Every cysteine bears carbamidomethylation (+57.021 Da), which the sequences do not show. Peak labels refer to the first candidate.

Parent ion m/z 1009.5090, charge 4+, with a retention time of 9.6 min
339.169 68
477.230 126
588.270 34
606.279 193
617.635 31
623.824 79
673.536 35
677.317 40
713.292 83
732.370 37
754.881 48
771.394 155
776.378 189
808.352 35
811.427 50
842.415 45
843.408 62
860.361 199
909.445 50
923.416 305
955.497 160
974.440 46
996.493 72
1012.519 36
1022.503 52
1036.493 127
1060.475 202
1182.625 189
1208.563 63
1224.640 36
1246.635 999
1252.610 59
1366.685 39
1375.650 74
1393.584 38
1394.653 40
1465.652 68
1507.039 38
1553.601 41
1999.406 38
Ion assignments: y4 = 477.230; y5 +E = 606.279; y7 +GL = 776.378; y8 +M(ox) = 923.416; y9 +I = 1036.493; y11 +PL = 1246.635; y11 2+ = 623.824; y12 +E = 1375.650; b18 2+ = 955.497; y5-H2O = 588.270; b14-NH3 2+ = 754.881; b15-NH3 2+ = 811.427
First choice: KLECAHISALEATTLLGTM(ox)LGGYNVEPLIM(ox)GLESQDK - 0.60
Observed mass: 4034.007 Da
Probably co-isolated: SLYHNQVLSGFAGSTADAFSLFDM(ox)FER [z=3] - y5 = 713.292; b7 = 842.415; y6 = 860.361; y8 = 1060.475

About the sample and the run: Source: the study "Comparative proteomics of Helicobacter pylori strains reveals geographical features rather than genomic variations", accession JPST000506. Experimental condition: organism: Helicobacter pylori. The protein sample was treated with trypsin for digestion.